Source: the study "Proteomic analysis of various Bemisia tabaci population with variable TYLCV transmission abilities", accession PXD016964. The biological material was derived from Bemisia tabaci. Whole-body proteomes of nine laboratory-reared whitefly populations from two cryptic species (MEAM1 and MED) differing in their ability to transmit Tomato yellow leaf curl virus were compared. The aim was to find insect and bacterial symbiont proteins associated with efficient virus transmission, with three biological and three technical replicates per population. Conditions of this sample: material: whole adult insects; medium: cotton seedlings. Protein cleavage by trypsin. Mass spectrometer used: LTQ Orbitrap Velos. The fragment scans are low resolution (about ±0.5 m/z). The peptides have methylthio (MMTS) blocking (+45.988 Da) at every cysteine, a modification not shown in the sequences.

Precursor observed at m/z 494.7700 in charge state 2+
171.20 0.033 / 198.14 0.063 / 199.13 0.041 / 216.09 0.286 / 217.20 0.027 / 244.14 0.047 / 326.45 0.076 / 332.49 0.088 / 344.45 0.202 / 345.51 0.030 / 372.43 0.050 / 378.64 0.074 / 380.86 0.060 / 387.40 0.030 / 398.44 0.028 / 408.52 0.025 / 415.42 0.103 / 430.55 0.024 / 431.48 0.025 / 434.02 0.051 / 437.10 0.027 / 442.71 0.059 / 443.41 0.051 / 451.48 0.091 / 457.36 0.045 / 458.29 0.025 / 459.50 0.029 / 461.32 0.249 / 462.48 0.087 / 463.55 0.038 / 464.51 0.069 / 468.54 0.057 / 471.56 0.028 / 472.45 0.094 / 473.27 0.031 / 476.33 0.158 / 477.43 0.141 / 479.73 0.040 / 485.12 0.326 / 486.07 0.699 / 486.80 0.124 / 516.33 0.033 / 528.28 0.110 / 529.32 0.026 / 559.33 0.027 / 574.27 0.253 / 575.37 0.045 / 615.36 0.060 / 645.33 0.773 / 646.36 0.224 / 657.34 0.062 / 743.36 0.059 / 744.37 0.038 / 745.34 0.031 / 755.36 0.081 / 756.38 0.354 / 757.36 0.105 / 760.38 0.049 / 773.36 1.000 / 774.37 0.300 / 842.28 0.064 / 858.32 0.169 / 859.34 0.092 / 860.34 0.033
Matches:
1. SKQAIENAK, 0.90
Mods: none | Monoisotopic mass: 987.5349 Da | Mass error: -9.6 ppm | Explained intensity: 62% | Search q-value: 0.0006 | Source protein: VOC domain-containing protein (BEMITA_LOCUS9311, A0A9P0AH41) | Location: 93-101 | Protein's organism: Bemisia tabaci | Precursor neutral mass: 987.525 Da | Stretches of unproven order: N7-K9
Marked peaks: 198.14 b2-H2O, 216.09 b2, 451.48 y8^2, 461.32 y4, 462.48 y4 M+1, 486.07 precursor-H2O^2, 528.28 b5, 529.32 b5 M+1, 574.27 y5, 575.37 y5 M+1, 645.33 y6, 646.36 y6 M+1, 657.34 b6, 743.36 a7, 755.36 y7-H2O, 756.38 y7-NH3, 757.36 y7-NH3 M+1, 773.36 y7, 774.37 y7 M+1